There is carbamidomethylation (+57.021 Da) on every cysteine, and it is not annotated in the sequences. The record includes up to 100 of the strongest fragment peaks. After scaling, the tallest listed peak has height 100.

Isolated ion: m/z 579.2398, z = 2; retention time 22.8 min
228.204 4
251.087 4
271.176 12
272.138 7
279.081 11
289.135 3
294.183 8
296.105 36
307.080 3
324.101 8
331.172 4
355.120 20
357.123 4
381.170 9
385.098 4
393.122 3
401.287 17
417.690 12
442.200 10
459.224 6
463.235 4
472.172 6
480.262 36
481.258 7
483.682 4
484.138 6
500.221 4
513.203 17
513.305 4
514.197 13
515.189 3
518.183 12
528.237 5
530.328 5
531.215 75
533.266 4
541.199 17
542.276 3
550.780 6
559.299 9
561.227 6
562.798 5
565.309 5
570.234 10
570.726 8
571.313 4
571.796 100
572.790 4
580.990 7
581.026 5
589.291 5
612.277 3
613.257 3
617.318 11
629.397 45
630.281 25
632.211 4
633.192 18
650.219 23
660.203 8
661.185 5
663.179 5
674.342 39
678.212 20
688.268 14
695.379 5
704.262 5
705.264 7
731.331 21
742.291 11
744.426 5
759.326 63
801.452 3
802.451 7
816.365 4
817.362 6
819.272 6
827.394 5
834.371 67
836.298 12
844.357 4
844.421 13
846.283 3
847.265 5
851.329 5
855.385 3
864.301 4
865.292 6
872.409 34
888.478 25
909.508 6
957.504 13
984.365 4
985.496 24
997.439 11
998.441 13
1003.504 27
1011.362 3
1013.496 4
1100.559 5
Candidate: CYCGHWFK (confident, 99%)
Theoretical neutral mass: 1156.4583 Da
Error: +5.9 ppm
Stretches of unproven order: none
Fragment matches: y2 = 294.183; a2 = 296.105; b2 = 324.101; CGH internal = 355.120; GHW internal = 381.170; y6^2+ = 417.690; y3-17 = 463.235; y3 = 480.262; b3 = 484.138; YCGH internal = 518.183; GHWF internal = 528.237; CGHW internal = 541.199; p-18^2+ = 570.234; p-17^2+ = 570.726; y4 = 617.318; a5 = 650.219; b5-18 = 660.203; y5 = 674.342; b5 = 678.212; y6 = 834.371; a6 = 836.298; b6-18 = 846.283; b6 = 864.301; y7 = 997.439; y7 13C = 998.441; b7 = 1011.362

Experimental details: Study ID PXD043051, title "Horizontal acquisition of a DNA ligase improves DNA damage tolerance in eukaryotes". Species of origin: Adineta vaga. Sample details: material: whole animal soluble protein extract. The digestion used trypsin. Run on timsTOF Pro.